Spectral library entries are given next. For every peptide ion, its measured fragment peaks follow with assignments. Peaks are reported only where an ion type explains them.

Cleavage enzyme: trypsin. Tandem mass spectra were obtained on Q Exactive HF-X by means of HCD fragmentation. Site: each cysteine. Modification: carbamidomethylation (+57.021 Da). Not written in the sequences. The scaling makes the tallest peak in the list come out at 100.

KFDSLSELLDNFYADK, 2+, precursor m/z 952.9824
120.083 38 immonium F
129.104 100 y1-H2O
130.088 14 y1-NH3
136.078 19 immonium Y
147.115 34 y1
262.145 31 y2
333.182 35 y3
391.203 25 b3
496.248 27 y4
591.326 18 b5
757.363 27 y6
807.394 13 b7
872.393 26 y7
920.484 13 b8
944.474 21 parent-NH3++
985.472 24 y8
1033.582 13 b9
1098.565 17 y9
1314.640 31 y11
Est. probability: 99%

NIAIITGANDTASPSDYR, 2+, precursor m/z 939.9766
175.122 7 y1
185.131 6 int. IA
187.147 5 int. IT-CO
200.142 29 a2
215.142 6 int. IT
228.138 56 b2
271.180 5 a3
298.217 5 int. IAI
299.176 100 b3
338.187 40 y2
384.265 4 a4
399.267 3 int. AIIT
412.262 51 b4
525.349 9 b5
626.399 5 b6
637.303 24 y5
724.335 15 y6
795.375 7 y7
896.422 14 y8
1011.451 8 y9
1125.496 17 y10
1196.531 12 y11
1253.557 39 y12
1337.584 4 y13-NH3
1354.606 52 y13
1467.693 32 y14
1580.776 9 y15
1651.814 6 y16
Est. probability: 99%